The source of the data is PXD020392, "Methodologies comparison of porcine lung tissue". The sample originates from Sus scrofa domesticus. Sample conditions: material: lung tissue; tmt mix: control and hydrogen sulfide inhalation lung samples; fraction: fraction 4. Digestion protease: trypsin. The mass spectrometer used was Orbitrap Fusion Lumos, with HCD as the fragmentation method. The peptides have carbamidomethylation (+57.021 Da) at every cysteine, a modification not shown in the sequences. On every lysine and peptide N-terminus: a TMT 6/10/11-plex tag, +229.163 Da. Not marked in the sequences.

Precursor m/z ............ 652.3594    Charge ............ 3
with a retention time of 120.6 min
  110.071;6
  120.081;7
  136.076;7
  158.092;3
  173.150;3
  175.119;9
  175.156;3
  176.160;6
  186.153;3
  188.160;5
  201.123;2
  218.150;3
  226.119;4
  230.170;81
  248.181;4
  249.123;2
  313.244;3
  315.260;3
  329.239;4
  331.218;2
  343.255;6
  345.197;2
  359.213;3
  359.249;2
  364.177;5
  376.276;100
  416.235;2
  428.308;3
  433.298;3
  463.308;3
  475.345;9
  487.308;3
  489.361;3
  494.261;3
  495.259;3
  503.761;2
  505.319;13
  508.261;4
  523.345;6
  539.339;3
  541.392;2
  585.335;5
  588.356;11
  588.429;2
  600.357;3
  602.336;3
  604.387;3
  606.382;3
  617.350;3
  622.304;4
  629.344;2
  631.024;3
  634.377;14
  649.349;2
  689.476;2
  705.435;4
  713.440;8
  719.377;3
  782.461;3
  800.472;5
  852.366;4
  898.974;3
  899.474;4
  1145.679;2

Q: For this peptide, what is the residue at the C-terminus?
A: K = lysine.

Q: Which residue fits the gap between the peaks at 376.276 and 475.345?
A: The gap amounts to 99.069; the matching residue is valine (V) at residue mass 99.068.

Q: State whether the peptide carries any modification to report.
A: The answer is no.

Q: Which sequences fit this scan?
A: YDNLRDEMTLVK
Confidence: near certain, 99%
Runners-up: none

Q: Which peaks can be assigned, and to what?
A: 376.276 y1, 230.170 intact tag, 475.345 y2, 136.076 imm(Y), 508.261 b2, 622.304 b3, 602.336 y8-17(2+), 588.429 y3, 689.476 y4, 503.761 b6(2+), 359.249 y1-17

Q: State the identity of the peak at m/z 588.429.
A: You are looking at y3 at m/z 588.429, which corresponds to the last 3 residues (LVK), charge 1+.